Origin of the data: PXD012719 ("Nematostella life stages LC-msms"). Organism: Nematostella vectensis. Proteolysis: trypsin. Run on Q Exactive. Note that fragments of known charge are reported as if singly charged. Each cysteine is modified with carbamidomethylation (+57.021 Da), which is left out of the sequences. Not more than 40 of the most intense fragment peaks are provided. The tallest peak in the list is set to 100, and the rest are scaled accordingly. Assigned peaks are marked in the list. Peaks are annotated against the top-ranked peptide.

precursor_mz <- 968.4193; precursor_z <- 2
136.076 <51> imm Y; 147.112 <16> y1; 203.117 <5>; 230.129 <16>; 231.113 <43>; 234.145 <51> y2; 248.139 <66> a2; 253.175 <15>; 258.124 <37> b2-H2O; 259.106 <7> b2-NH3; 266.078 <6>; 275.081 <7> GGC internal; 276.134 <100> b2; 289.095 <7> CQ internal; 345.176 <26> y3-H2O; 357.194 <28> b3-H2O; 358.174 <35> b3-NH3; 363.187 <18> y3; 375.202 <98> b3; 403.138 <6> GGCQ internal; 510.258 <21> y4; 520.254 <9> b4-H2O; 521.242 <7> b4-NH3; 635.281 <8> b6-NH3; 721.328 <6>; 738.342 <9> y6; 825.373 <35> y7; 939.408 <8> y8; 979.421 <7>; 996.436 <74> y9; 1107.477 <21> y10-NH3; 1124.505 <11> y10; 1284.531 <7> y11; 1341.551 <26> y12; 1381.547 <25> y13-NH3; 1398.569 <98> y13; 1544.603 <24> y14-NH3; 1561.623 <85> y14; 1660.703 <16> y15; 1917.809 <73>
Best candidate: QFVYGGCQGNSNNFESK, 0.99
Modifications: only the fixed ones
Chemical formula: C82H118N24O29S
Calculated monoisotopic mass: 1934.8217 Da
Error: +1.2 ppm
Share of listed intensity explained: 86%
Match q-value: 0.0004
Species: Nematostella vectensis
Order not fixed by the main ion series: Q1-F2